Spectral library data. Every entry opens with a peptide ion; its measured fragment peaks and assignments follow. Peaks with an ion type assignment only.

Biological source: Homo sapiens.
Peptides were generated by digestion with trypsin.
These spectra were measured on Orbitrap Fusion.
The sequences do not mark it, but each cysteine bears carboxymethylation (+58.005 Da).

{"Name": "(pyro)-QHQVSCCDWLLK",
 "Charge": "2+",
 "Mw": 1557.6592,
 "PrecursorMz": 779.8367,
 "mz_values": [110.071,129.102,130.087,147.112,159.092,221.103,249.099,260.198,349.163,373.283,377.159,448.230,476.228,559.363,715.812,835.402,1083.453],
 "intensity_values": [0.10,0.22,0.16,0.29,0.59,0.32,0.72,0.14,0.13,0.12,1.00,0.10,0.25,0.22,0.09,0.08,0.25],
 "label": ["Imm-H","y1-18","y1-17","y1","Imm-W","a2","b2","y2","a3","y3","b3","a4","b4","y4","y11-17^2","y6","y8"]}
Estimated confidence: confident, 99%

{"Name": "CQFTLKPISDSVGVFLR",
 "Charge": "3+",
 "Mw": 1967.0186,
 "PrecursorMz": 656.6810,
 "mz_values": [120.081,134.027,175.119,272.072,290.081,435.273,534.343,591.364,659.385,659.887,690.439,777.462,839.991,840.494,979.531,1189.665],
 "intensity_values": [0.26,0.19,0.30,0.21,0.41,0.18,0.12,1.00,0.15,0.23,0.18,0.22,0.12,0.16,0.21,0.56],
 "label": ["Imm-F","a1","y1","b2-18","b2","y3","y4","y5","y12^2","y12^2 13C","y6","y7","y15^2","y15^2 13C","y9","y11"]}
Estimated confidence: confident, 99%

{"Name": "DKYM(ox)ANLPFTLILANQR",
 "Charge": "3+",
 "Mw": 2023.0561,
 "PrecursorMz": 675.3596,
 "mz_values": [120.081,136.076,175.120,303.182,417.222,488.261,601.346,714.431,827.526,852.400],
 "intensity_values": [0.46,0.33,0.26,0.11,0.30,0.77,1.00,0.62,0.20,0.36],
 "label": ["Imm-F","Imm-Y","y1","y2","y3","y4","y5","y6","y7","b7"]}
Estimated confidence: confident, 99%